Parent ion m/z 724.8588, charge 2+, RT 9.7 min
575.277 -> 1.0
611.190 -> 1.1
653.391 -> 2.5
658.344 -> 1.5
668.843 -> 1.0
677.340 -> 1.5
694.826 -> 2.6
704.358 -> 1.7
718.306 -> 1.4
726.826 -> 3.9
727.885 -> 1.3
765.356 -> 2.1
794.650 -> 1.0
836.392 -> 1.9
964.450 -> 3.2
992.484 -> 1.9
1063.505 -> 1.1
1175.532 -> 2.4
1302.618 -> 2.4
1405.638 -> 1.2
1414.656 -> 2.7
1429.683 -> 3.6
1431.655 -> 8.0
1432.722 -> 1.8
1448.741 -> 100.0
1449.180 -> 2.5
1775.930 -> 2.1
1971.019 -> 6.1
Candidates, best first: {"KQEVQAW[Trp->Kynurenin]DGEVR": 0.40}
Labelled peaks:
| m/z | ion |
|---|---|
| 575.277 | y5 |
| 765.356 | y6 |
| 836.392 | y7 |
| 964.450 | y8 |
| 1063.505 | y9 |
| 1175.532 | b10 |
| 1302.618 | y11-H2O |

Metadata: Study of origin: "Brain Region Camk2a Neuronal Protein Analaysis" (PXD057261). Sample species: Mus musculus. Camk2a+ excitatory neurons in mice were labelled in vivo with a cell-type-specific BONCAT tool (mutant PheRS expressed under Camk2a-Cre), brain regions were dissected, and labelled nascent proteins were enriched and analysed by LC-MS. These runs compare cortex from a BONCAT transgenic mouse with a wild-type background control to identify labelled neuronal proteins. Brain tissue sonicated in urea/SDS lysis buffer, lipid and nucleic acid removal, pre-clearing, enrichment of azide-labelled proteins on DBCO agarose beads, digestion, desalting; nanoElute C18 25 cm, 32 min gradient, timsTOF Pro DDA-PASEF. Recorded for this sample: extract: BONCAT-labelled protein enrichment (DBCO beads). Enzyme used for proteolysis: trypsin. The measurements were made on timsTOF Pro.